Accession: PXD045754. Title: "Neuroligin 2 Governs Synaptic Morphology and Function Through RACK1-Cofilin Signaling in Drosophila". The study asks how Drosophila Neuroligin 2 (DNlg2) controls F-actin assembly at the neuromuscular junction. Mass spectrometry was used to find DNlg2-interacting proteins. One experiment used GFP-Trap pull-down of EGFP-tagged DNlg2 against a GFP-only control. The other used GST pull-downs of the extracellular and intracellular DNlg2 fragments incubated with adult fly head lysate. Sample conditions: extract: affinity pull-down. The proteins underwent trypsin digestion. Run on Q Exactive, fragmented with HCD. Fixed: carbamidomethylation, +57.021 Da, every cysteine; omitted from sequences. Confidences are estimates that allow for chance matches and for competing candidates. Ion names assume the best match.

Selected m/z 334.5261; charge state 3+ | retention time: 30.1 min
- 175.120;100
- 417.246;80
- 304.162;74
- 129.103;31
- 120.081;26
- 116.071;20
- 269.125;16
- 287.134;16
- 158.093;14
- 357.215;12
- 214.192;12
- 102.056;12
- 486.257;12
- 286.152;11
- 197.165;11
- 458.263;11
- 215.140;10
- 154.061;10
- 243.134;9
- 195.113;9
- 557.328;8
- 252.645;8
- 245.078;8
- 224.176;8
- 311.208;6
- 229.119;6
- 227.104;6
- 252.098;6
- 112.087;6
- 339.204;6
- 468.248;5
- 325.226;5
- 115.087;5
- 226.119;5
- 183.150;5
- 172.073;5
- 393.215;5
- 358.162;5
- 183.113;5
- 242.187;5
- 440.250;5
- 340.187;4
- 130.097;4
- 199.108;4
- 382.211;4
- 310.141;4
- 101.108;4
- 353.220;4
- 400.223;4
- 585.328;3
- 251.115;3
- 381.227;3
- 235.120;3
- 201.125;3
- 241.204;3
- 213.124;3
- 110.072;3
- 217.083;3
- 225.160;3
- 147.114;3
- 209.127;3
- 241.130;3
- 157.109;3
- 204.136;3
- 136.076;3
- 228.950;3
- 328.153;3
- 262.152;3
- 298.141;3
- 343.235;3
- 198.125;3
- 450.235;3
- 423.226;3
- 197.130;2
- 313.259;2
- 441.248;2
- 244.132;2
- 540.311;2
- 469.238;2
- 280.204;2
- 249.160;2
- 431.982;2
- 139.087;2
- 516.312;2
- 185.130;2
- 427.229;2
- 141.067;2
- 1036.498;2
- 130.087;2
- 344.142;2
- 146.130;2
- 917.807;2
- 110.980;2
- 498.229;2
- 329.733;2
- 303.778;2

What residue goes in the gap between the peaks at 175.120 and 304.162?
Difference 129.042, in line with glutamate (E) (residue mass 129.043).

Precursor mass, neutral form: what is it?
The expression (m/z − 1.00728) × 3 evaluates to 1000.556 Da.

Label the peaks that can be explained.
101.108: a1 | 102.056: imm. E | 112.087: imm. R-NH3 | 157.109: y1-H2O | 158.093: y1-NH3 | 175.120: y1 | 201.125: LD-CO internal | 209.127: y3 2+ | 214.192: a2 | 215.140: IE-CO internal | 217.083: DE-CO internal | 224.176: b2-H2O | 225.160: b2-NH3 | 229.119: LD internal | 235.120: b4-NH3 2+ | 242.187: b2 | 243.134: IE internal | 245.078: DE internal | 286.152: y2-H2O | 287.134: y2-NH3 | 304.162: y2 | 339.204: b3-H2O | 340.187: b3-NH3 | 357.215: b3 | 358.162: LDE internal | 400.223: y3-NH3 | 417.246: y3 | 458.263: a4 | 468.248: b4-H2O | 486.257: b4 | 516.312: y4 | 557.328: a5 | 585.328: b5

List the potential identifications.
KLDEVIER
Estimated confidence: 99%
Close rivals: none close